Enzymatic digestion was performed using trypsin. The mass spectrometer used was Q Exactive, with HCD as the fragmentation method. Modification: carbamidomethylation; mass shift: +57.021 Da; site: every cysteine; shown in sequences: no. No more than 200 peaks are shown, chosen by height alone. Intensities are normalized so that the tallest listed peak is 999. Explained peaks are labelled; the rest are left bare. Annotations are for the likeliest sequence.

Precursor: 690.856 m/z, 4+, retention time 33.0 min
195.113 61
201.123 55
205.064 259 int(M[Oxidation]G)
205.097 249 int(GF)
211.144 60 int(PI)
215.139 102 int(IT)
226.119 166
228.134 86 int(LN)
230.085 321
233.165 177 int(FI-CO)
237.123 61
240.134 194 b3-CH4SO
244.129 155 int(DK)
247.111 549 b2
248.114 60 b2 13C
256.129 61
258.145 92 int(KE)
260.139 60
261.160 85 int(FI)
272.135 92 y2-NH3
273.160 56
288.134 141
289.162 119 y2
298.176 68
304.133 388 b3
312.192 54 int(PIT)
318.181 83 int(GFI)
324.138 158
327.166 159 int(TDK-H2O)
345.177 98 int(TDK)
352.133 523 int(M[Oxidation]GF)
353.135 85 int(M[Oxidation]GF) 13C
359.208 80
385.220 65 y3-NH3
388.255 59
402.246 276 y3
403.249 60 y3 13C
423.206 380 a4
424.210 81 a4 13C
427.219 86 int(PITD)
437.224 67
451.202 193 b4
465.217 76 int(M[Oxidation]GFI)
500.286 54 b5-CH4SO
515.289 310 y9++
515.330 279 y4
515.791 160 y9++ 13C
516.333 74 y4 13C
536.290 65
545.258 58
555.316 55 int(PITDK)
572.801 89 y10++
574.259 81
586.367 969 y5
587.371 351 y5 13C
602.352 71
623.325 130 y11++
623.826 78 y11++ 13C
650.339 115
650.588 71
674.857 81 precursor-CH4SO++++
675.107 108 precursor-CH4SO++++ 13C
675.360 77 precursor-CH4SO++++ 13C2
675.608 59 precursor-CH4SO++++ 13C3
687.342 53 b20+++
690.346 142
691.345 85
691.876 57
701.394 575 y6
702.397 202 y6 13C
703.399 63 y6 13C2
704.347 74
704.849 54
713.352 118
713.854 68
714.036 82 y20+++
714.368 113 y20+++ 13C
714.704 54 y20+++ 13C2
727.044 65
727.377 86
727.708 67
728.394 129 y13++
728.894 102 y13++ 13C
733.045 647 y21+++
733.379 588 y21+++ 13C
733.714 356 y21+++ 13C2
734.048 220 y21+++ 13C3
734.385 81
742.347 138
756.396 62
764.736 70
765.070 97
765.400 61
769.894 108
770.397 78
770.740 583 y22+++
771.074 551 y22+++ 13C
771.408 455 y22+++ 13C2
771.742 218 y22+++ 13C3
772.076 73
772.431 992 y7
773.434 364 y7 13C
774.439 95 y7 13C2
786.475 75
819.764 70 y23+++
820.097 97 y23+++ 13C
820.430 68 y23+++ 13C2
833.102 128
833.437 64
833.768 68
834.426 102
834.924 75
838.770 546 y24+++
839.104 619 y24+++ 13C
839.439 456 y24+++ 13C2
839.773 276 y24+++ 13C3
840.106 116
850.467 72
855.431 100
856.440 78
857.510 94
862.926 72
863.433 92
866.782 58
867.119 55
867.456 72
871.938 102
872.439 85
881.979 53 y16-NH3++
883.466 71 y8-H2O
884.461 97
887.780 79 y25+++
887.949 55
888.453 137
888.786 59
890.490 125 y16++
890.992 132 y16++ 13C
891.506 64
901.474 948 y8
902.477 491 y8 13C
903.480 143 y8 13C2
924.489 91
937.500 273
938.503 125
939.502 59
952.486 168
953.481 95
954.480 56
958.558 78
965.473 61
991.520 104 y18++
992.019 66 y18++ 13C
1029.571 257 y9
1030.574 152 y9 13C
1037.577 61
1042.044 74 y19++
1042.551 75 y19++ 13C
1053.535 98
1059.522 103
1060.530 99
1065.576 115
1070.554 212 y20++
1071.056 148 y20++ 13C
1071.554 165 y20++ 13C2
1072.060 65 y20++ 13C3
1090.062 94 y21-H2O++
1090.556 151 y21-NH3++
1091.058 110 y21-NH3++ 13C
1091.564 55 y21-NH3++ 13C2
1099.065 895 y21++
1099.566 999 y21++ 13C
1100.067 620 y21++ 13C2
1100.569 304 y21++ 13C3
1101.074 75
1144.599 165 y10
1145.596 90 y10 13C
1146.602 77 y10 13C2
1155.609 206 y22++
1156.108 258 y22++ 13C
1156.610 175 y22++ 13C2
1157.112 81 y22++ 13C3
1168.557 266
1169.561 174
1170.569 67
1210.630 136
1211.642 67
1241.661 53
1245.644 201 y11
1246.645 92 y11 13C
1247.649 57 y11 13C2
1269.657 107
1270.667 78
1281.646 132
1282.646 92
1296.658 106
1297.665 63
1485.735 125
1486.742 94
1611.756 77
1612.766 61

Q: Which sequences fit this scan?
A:
* VM[Oxidation]GFIGGTSDRPAPITDKEADAILNR	high

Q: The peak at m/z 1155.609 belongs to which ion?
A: What appears at m/z 1155.609 is y22++, namely the last 22 residues (IGGTSDRPAPITDKEADAILNR), charge 2+.

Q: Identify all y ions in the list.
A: y2, y3, y4, y5, y6, y7, y8, y9, y10, y11, y13, y16, y18, y19, y20, y21, y22, y23, y24 and y25.

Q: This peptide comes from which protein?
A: Transcription termination/antitermination protein NusG (nusG, B6ENR8), residues 89 to 114.